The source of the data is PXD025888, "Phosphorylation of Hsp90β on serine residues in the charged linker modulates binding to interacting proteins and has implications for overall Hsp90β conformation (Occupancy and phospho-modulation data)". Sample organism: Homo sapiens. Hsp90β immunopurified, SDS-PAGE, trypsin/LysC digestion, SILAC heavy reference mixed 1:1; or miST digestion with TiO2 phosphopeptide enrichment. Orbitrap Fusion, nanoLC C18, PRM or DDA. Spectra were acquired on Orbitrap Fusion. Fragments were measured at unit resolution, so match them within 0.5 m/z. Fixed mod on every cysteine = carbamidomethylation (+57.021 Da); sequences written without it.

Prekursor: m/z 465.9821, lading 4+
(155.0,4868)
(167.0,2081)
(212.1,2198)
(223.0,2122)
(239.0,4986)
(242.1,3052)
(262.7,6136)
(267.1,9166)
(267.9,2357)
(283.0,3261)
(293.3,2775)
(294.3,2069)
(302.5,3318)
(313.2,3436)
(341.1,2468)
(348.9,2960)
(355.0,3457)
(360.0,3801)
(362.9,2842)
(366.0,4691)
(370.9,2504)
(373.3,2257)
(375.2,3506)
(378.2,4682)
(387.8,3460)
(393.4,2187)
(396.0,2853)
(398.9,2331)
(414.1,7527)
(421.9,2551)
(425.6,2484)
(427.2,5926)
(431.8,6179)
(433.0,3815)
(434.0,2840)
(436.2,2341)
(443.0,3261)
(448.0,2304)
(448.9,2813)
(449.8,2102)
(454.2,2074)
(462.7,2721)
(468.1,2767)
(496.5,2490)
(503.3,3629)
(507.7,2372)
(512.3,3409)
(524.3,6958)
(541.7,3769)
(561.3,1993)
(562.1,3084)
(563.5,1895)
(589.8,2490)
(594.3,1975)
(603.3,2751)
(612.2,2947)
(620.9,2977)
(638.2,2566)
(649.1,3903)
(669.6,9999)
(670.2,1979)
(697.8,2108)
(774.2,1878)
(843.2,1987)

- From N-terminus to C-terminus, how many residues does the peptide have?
  Peptide length = 17 residues.

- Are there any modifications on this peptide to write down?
  Yes, this peptide has a heavy SILAC label on R8 and a heavy SILAC label on K17.

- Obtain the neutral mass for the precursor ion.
  1859.899 Da, obtained as 4 × (m/z − 1.00728).

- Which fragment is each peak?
  155.0 = y1 +K(+8), 242.1 = y2 +S, 313.2 = y3 +A, 427.2 = y4 +N, 524.3 = y5 +P, 262.7 = y5 2+, 638.2 = y6 +N, 620.9 = y11 2+, 697.8 = y13 2+ +PG, 267.1 = b2 +HE, 396.0 = b3 +E, 462.7 = b8 2+, 562.1 = b10 2+ +PT, 669.6 = b12 2+ +TN, 378.2 = b3-H2O, 239.0 = a2

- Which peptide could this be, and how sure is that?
  HEEAPGHR(+10)PTTNPNASK(+8) 99%

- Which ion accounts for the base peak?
  m/z 669.6: b12 2+, the first 12 residues (HEEAPGHRPTTN), charge 2+.

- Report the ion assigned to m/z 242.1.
  m/z 242.1 is identified as y2, representing the last 2 residues (SK), charge 1+.

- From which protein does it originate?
  Cysteine and glycine-rich protein 1 (CSRP1, P21291), residues 92 to 108.